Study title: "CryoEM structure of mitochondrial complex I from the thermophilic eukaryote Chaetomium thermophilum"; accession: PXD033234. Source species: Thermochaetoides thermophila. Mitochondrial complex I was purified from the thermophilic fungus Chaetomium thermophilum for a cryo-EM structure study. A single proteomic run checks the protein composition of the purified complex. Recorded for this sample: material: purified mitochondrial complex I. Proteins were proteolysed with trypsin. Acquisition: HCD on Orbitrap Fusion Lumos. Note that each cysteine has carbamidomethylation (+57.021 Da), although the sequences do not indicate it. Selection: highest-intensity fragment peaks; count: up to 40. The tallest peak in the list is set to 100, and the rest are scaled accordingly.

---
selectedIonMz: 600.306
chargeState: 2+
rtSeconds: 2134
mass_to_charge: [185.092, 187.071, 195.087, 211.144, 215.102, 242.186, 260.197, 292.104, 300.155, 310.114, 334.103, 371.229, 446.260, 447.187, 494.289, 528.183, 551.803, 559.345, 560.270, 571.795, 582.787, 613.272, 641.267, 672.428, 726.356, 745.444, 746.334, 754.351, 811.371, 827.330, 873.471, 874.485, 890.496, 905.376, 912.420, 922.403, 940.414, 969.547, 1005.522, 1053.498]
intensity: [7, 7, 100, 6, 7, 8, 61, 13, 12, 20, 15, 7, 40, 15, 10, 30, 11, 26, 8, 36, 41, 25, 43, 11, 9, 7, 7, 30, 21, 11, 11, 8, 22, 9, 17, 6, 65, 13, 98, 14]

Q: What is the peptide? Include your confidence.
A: GHDW[+31.9898]IIGEIK [90%]

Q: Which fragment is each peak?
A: {"b2": 195.09, "y8": 1005.52, "b8": 940.41, "y2": 260.20, "b5": 641.27, "y4": 446.26, "y9²⁺": 571.80, "b4": 528.18, "b6": 754.35, "y5": 559.35, "a5": 613.27, "y7": 890.50, "b7": 811.37, "b3": 310.11, "a8": 912.42, "int. DW[+31.9898]I": 447.19, "int. DW[+31.9898]": 334.10, "b9": 1053.50, "b3-H2O": 292.10, "int. IGE": 300.16, "y7-NH3": 873.47, "y6": 672.43, "a6": 726.36, "int. DW[+31.9898]II": 560.27, "y2-H2O": 242.19, "int. GE": 187.07, "y3-H2O": 371.23, "b8-H2O": 922.40}

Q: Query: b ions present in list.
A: b2, b3, b4, b5, b6, b7, b8 and b9.